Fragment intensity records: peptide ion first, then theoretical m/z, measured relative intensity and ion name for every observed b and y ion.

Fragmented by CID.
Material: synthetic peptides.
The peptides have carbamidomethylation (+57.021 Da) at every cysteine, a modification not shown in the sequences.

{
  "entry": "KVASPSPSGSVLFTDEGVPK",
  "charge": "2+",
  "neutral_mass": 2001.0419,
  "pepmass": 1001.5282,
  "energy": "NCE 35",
  "peaks": [[299.208, 23, "b3"], [343.234, 29, "y3"], [386.240, 97, "b4"], [400.255, 80, "y4"], [483.293, 33, "b5"], [499.269, 10, "b11++"], [529.298, 294, "y5"], [570.325, 116, "b6"], [596.316, 5, "y11++"], [624.827, 9, "y12++"], [629.346, 8, "b13++"], [644.325, 72, "y6"], [667.377, 14, "b7"], [679.869, 9, "b14++"], [716.870, 147, "y14++"], [737.383, 26, "b15++"], [745.373, 126, "y7"], [754.409, 63, "b8"], [808.912, 193, "y16++"], [811.431, 37, "b9"], [830.415, 81, "b17++"], [852.428, 167, "y17++"], [879.949, 55, "b18++"], [887.947, 103, "y18++"], [892.441, 222, "y8"], [898.463, 56, "b10"], [928.475, 70, "b19++"], [937.481, 205, "y19++"], [1005.525, 48, "y9"], [1104.594, 114, "y10"], [1110.615, 246, "b12"], [1191.626, 64, "y11"], [1248.647, 108, "y12"], [1257.684, 209, "b13"], [1335.679, 36, "y13"], [1358.731, 65, "b14"], [1432.732, 438, "y14"], [1473.758, 389, "b15"], [1519.764, 96, "y15"], [1602.801, 130, "b16"], [1616.817, 596, "y16"], [1659.822, 45, "b17"], [1703.849, 140, "y17"], [1758.891, 999, "b18"], [1774.886, 70, "y18"], [1855.944, 8, "b19"], [1873.954, 16, "y19"]]
}

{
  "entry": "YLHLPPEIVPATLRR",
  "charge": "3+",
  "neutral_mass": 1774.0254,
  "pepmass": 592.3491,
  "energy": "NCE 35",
  "peaks": [[175.119, 5, "y1"], [222.656, 1, "y3++"], [264.152, 1, "b4++"], [273.180, 1, "y4++"], [277.155, 6, "b2"], [331.220, 1, "y2"], [357.224, 32, "y6++"], [361.205, 1, "b6++"], [406.759, 5, "y7++"], [414.214, 177, "b3"], [425.727, 2, "b7++"], [444.304, 4, "y3"], [463.301, 27, "y8++"], [482.269, 8, "b8++"], [527.298, 185, "b4"], [545.352, 8, "y4"], [576.348, 36, "y10++"], [580.329, 5, "b10++"], [615.848, 43, "b11++"], [616.389, 43, "y5"], [624.875, 999, "y11++"], [666.372, 2, "b12++"], [681.417, 240, "y12++"], [713.442, 28, "y6"], [721.403, 2, "b6"], [722.914, 2, "b13++"], [749.946, 198, "y13++"], [800.964, 10, "b14++"], [806.488, 4, "y14++"], [812.510, 5, "y7"], [850.446, 9, "b7"], [925.594, 2, "y8"], [963.530, 7, "b8"], [1054.637, 3, "y9"], [1062.598, 8, "b9"], [1151.690, 1, "y10"], [1159.651, 1, "b10"], [1230.688, 1, "b11"], [1248.742, 1, "y11"]]
}

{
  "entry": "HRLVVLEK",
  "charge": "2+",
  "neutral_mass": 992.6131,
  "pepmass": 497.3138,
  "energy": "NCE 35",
  "peaks": [[147.113, 93, "y1"], [253.664, 14, "b4++"], [276.155, 150, "y2"], [294.167, 87, "b2"], [294.192, 87, "y5++"], [303.198, 69, "b5++"], [350.734, 5, "y6++"], [359.740, 156, "b6++"], [389.239, 204, "y3"], [407.251, 32, "b3"], [424.261, 487, "b7++"], [428.784, 32, "y7++"], [488.308, 713, "y4"], [506.320, 173, "b4"], [587.376, 25, "y5"], [605.388, 449, "b5"], [700.460, 120, "y6"], [718.472, 738, "b6"], [847.515, 999, "b7"], [856.561, 21, "y7"]]
}

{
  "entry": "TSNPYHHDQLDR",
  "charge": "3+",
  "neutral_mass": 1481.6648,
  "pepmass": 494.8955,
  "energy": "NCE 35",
  "peaks": [[175.119, 35, "y1"], [189.087, 66, "b2"], [202.119, 3, "y3++"], [266.148, 2, "y4++"], [290.146, 10, "y2"], [303.130, 20, "b3"], [392.191, 55, "y6++"], [400.183, 11, "b4"], [403.230, 21, "y3"], [419.186, 16, "b7++"], [460.720, 135, "y7++"], [476.699, 121, "b8++"], [531.289, 58, "y4"], [540.728, 19, "b9++"], [542.252, 51, "y8++"], [563.246, 15, "b5"], [590.778, 663, "y9++"], [646.315, 52, "y5"], [647.800, 999, "y10++"], [654.784, 93, "b11++"], [691.316, 162, "y11++"], [700.305, 6, "b6"], [783.374, 27, "y6"], [837.364, 5, "b7"], [920.433, 19, "y7"], [1083.497, 1, "y8"]]
}

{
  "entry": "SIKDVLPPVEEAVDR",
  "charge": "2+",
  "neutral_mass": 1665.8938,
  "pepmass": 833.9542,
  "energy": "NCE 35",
  "peaks": [[290.146, 7, "y2"], [329.218, 9, "b3"], [377.229, 2, "b7++"], [389.214, 7, "y3"], [409.206, 6, "y7++"], [444.245, 38, "b4"], [460.251, 10, "y4"], [475.289, 10, "b9++"], [506.259, 13, "y9++"], [543.314, 77, "b5"], [589.294, 18, "y5"], [604.332, 15, "b11++"], [612.335, 8, "y11++"], [656.398, 363, "b6"], [689.385, 14, "b13++"], [718.337, 32, "y6"], [733.896, 168, "y13++"], [746.898, 9, "b14++"], [753.451, 91, "b7"], [790.438, 24, "y14++"], [817.405, 67, "y7"], [850.503, 6, "b8"], [914.458, 45, "y8"], [949.572, 7, "b9"], [1011.511, 999, "y9"], [1078.614, 13, "b10"], [1124.595, 189, "y10"], [1207.657, 3, "b11"], [1223.663, 34, "y11"], [1278.694, 4, "b12"], [1338.690, 61, "y12"], [1377.762, 6, "b13"], [1466.785, 3, "y13"], [1492.789, 15, "b14"], [1579.869, 1, "y14"]]
}